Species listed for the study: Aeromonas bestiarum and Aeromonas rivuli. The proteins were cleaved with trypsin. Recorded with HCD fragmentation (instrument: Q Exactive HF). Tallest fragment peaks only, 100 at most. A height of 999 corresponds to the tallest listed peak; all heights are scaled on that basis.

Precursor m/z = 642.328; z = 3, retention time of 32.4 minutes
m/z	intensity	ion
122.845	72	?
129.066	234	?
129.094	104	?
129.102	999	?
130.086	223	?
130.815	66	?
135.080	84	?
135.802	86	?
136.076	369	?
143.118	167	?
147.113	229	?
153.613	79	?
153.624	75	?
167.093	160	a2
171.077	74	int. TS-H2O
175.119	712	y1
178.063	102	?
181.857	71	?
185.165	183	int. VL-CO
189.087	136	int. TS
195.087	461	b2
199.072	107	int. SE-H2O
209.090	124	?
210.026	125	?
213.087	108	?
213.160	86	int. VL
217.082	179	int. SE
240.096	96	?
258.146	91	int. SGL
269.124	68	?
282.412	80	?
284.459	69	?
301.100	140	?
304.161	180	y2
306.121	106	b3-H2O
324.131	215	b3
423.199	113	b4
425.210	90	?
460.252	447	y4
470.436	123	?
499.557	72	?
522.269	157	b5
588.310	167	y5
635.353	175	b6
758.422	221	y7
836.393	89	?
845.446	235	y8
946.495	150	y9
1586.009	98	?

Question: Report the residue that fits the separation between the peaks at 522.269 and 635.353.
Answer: The two peaks differ by 113.084; this matches leucine or isoleucine (L/I), residue mass 113.084.

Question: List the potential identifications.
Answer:
  GHEVVLSEQTSGLQGVER | 99%

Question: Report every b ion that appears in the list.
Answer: b2, b3, b4, b5 and b6.

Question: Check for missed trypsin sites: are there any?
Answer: It has none.

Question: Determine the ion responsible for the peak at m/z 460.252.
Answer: That peak, m/z 460.252, is y4: the last 4 residues (GVER), charge 1+.

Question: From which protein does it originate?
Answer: Glutathione hydrolase proenzyme (ggt, A0ABT7PWL2, Aeromonas bestiarum), residues 556 to 573.